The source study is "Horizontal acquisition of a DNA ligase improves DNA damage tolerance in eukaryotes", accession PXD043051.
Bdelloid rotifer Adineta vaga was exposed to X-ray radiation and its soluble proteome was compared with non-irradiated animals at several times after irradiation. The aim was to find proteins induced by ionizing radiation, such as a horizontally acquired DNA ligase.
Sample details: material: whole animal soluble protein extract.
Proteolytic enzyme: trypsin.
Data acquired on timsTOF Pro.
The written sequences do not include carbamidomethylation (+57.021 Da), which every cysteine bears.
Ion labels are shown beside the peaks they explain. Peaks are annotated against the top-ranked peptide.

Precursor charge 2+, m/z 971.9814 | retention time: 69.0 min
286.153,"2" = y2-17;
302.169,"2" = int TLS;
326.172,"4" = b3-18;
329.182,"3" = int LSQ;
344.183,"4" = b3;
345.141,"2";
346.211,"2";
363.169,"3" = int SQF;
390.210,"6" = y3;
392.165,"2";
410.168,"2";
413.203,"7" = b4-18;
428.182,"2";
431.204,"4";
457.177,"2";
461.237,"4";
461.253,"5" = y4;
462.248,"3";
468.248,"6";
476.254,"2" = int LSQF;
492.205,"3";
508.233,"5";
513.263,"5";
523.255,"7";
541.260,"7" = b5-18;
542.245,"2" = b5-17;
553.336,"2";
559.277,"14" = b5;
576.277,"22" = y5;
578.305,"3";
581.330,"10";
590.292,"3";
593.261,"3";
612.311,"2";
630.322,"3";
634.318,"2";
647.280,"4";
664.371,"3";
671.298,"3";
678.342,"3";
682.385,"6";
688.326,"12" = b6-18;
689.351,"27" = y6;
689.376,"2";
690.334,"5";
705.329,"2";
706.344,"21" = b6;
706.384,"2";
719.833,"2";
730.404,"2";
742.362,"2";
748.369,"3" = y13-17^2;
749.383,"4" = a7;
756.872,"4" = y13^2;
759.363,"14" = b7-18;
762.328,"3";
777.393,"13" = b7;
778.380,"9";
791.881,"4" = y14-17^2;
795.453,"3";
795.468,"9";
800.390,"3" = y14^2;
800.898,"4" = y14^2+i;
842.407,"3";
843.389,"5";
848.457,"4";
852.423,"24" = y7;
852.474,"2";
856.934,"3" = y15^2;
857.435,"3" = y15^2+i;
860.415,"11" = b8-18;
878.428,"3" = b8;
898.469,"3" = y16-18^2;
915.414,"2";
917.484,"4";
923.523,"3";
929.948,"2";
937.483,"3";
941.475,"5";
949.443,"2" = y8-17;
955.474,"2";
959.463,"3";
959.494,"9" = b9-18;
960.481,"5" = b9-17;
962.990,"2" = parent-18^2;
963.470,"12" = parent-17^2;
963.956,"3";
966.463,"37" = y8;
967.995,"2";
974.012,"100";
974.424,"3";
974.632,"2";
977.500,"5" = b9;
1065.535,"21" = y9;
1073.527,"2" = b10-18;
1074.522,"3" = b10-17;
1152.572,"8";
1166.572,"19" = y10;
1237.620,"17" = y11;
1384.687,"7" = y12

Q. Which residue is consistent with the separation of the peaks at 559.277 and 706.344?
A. Spacing 147.067 -> phenylalanine (F), residue mass 147.068.

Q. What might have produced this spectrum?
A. ETLSQFATVNYIDASQR
ID confidence: confident

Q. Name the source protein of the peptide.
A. GMP synthase (glutamine-hydrolyzing) (EDS130_LOCUS11149, A0A814BKQ4, Adineta ricciae), residues 272 to 288 (other genes whose proteins hold it: 8).

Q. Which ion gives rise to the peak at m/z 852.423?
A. The peak at m/z 852.423 is the ion y7, which here means the last 7 residues (YIDASQR), charge 1+.

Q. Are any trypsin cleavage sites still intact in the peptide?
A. Count: 0.

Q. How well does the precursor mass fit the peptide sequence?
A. Calc. m/z 971.9789, error +2.6 ppm.